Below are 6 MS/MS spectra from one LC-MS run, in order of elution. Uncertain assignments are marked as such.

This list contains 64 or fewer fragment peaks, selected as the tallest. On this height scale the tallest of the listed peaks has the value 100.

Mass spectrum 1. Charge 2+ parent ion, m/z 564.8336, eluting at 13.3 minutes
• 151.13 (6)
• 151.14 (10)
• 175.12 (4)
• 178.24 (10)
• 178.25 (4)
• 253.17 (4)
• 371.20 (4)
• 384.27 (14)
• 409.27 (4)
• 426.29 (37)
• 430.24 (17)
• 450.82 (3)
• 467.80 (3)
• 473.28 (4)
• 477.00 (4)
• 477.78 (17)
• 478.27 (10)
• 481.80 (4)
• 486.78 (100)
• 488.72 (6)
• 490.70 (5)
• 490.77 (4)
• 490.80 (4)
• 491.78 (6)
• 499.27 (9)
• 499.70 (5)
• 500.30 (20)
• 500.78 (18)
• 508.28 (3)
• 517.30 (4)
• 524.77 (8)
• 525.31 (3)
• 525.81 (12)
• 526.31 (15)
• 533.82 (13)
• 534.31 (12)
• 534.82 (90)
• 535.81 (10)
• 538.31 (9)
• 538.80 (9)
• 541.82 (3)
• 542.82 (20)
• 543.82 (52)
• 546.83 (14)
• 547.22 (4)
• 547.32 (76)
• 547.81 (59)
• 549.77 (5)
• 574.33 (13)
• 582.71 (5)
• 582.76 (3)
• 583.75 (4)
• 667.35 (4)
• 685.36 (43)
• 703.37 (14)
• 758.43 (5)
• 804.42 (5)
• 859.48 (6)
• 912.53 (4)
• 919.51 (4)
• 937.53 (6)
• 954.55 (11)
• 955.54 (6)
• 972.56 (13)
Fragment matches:
- y1, 175.12
- b2-NH3, 253.17
- b3-NH3, 409.27
- b3, 426.29
- y7++, 430.24
- b8++, 477.78
- y8-NH3++, 478.27
- y8++, 486.78
- b4-NH3, 538.31
- y5, 574.33
- y6-H2O, 685.36
- y6, 703.37
- y7, 859.48
- b8-NH3, 937.53
- b8, 954.55
- y8, 972.56
Rank 1: RLREGQTLR [0.95]
Modifications: none; Cleavages seen: 5 of 8; From protein: HCLS1-associated protein X-1 (HAX1, O00165); Precursor neutral mass: 1127.653 Da

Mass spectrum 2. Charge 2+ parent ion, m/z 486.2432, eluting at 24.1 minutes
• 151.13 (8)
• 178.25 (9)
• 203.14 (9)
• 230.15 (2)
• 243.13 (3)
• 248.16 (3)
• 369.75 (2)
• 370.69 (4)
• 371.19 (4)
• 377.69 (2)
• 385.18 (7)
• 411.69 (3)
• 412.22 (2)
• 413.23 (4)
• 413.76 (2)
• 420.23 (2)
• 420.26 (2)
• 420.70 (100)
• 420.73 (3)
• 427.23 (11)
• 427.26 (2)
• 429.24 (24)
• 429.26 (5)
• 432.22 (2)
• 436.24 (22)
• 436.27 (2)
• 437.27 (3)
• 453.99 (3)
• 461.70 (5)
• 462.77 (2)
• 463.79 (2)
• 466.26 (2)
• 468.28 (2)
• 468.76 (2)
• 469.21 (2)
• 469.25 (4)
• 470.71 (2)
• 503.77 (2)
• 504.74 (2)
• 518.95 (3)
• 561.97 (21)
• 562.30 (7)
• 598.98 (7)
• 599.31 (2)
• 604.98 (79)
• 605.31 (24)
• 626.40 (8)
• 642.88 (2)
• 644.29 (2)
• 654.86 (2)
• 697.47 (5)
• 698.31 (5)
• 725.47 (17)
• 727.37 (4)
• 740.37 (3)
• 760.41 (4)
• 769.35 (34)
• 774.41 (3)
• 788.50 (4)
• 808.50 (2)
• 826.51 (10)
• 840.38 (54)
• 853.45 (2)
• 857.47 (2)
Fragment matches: none
Rank 1: no peptide assigned
Precursor neutral mass: 970.472 Da

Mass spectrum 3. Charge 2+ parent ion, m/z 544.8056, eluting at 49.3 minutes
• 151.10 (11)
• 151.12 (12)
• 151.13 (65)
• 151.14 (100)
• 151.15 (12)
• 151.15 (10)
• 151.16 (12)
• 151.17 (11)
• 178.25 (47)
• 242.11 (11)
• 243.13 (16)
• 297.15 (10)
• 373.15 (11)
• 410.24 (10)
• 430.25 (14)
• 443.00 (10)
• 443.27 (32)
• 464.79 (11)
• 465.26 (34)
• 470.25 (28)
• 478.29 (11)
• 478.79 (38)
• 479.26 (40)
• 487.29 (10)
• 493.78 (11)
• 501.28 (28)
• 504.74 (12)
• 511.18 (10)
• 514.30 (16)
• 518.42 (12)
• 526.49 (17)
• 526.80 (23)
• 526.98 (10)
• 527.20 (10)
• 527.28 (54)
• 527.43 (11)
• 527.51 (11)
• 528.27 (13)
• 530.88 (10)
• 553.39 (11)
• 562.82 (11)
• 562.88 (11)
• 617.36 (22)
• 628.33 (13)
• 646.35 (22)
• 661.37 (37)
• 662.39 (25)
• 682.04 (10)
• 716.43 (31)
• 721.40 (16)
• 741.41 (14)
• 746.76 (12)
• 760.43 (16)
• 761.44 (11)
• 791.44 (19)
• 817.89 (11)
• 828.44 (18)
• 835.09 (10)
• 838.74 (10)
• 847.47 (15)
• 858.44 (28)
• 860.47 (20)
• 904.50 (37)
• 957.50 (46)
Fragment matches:
- b9-H2O++, 470.25
- b9++, 479.26
- b5, 528.27
- y6, 662.39
- y7, 791.44
- b8, 858.44
- b9, 957.50
Rank 1: SPLETKMAVL [0.80] / something unlisted [0.20]
Precursor neutral mass: 1087.597 Da

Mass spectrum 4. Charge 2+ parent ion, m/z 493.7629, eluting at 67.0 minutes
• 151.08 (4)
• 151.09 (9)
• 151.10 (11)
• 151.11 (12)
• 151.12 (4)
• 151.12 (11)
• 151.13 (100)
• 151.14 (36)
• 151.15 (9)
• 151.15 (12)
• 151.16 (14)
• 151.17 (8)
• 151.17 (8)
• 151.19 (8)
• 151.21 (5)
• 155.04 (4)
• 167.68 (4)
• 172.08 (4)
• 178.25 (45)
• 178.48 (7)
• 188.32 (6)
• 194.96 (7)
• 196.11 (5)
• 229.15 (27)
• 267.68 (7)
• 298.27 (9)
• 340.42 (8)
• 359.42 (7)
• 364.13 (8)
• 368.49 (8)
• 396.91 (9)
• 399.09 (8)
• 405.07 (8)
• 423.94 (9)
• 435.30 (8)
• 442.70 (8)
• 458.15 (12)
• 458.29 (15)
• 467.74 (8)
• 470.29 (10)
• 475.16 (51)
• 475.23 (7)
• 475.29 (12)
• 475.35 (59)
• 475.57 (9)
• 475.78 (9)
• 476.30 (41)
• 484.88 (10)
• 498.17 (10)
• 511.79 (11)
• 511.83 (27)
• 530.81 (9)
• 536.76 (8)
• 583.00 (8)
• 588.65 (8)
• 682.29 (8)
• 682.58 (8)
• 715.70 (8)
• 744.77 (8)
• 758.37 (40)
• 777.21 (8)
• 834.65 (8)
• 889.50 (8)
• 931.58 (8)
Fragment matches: none
Rank 1: none found
Precursor neutral mass: 985.511 Da

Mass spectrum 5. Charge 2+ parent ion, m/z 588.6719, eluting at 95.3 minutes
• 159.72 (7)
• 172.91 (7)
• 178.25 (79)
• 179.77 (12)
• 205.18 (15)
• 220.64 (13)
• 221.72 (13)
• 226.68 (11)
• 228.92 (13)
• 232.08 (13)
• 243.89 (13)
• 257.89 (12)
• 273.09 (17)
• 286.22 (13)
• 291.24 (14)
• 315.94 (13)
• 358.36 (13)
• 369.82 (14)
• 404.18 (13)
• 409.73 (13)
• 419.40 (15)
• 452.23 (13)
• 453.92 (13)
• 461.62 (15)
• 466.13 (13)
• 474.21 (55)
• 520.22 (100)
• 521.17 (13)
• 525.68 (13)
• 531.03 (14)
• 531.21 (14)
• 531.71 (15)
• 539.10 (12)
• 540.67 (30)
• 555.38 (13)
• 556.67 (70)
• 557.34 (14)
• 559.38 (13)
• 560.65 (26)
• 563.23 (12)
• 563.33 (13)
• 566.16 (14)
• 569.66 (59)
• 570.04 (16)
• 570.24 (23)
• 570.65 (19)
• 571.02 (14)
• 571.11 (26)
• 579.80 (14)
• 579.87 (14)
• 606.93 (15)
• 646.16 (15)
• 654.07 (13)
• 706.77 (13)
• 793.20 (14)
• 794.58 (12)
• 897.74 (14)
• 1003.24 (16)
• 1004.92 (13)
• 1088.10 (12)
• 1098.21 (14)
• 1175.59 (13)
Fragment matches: none
Rank 1: no peptide assigned
Precursor neutral mass: 1175.329 Da

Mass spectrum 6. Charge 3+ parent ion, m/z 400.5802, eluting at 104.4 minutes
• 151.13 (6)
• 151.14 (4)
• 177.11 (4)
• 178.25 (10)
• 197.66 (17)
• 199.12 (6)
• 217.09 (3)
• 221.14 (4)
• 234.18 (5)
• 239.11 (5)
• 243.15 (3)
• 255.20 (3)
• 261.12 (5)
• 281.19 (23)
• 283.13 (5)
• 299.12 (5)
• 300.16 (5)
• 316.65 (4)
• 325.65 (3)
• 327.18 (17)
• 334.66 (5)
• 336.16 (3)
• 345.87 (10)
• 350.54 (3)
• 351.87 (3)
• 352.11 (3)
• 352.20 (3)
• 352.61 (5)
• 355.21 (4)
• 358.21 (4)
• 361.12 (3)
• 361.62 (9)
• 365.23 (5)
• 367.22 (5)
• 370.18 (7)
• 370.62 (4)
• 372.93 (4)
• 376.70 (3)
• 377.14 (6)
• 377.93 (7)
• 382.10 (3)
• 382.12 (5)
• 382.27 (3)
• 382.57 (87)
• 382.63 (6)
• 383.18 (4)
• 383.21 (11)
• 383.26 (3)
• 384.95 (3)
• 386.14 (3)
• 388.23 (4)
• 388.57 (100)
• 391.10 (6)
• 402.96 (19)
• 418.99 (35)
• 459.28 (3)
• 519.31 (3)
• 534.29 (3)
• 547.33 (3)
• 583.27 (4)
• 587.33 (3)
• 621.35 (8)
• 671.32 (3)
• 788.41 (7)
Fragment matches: none
Rank 1: no confident match
Precursor neutral mass: 1198.719 Da

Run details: This sample is of Homo sapiens origin. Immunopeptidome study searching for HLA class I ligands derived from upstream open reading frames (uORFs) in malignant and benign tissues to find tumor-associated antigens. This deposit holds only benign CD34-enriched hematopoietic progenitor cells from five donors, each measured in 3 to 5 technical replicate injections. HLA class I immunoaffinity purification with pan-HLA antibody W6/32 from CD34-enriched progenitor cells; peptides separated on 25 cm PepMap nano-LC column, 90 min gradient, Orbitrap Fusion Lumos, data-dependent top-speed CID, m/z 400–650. Recorded for this sample: material: CD34-enriched hematopoietic progenitor cells from mobilized blood; clinical group: benign (no hematological malignancy); extract: HLA class I peptides (W6/32 immunoaffinity); method: nano-LC-MS/MS, Orbitrap Fusion Lumos, CID, positive. No enzymatic digestion preceded the measurement of these peptides. These are CID spectra.